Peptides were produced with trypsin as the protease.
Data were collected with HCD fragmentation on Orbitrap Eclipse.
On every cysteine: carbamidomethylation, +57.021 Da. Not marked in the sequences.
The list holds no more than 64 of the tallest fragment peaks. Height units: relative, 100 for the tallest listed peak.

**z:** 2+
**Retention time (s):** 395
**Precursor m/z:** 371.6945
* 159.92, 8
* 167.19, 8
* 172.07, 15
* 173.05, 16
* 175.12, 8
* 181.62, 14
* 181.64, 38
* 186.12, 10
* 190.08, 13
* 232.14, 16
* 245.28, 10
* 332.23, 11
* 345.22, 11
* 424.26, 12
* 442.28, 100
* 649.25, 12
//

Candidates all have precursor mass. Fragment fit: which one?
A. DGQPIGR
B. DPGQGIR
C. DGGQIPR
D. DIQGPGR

A, DGQPIGR. The number of matched b and y ions is 5 for A, 2 for B, 2 for C and 2 for D.

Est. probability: 99%
Fragment matches:
y_4+: 442.28
b_2+: 173.05
y_2+: 232.14
y_3+: 345.22
y_1+: 175.12